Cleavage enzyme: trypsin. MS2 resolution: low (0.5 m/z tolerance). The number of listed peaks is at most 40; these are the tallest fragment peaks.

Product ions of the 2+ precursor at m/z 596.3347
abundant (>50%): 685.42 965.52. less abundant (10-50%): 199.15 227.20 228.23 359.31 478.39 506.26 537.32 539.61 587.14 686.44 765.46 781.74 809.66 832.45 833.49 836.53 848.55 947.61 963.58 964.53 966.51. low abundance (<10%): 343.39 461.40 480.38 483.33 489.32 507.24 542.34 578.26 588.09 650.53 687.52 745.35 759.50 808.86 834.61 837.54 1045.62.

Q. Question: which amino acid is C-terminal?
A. Lysine, K.

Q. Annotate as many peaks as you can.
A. 480.38 y4, 537.32 y5, 650.53 y6, 765.46 y7, 836.53 y8, 965.52 y9, 483.33 y9²⁺, 227.20 b2, 542.34 b5, 1045.62 b10, 199.15 a2, 837.54 y8+i, 966.51 y9+i

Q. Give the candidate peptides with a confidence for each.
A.
- LIEADLGYGIK (0.99)

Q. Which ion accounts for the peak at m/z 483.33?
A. You are looking at y9²⁺ at m/z 483.33, which corresponds to the last 9 residues (EADLGYGIK), charge 2+.